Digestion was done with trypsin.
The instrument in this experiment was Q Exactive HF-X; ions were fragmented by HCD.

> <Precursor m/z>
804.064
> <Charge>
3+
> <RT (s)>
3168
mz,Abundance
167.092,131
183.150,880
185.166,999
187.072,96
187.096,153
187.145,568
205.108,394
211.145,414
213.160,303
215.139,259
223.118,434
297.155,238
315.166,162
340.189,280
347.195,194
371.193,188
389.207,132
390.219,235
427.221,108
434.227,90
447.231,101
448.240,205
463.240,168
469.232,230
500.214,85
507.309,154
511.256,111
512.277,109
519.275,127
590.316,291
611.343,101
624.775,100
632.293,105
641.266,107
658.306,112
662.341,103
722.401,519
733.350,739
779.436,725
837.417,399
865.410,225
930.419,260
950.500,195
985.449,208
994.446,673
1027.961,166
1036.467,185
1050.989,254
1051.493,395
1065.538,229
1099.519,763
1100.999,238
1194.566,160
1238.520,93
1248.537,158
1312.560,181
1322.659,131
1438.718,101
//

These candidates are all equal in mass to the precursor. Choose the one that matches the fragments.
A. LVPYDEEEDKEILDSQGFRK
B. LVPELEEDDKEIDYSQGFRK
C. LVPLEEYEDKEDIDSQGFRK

C, which is LVPLEEYEDKEDIDSQGFRK. Matches (b and y ions) = 7 for A, 6 for B and 12 for C.

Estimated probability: 99%
Assignments: 185.166 is a2; 213.160 is b2; 340.189 is int. PLE; 469.232 is int. PLEE; 507.309 is y4; 632.293 is int. PLEEY; 722.401 is y6; 733.350 is y18+++; 837.417 is y7; 865.410 is y14++; 950.500 is y8; 985.449 is y16-H2O++; 994.446 is y16++; 1050.989 is y17++; 1051.493 is y17++ iso1; 1065.538 is y9; 1099.519 is y18++; 1194.566 is y10; 1322.659 is y11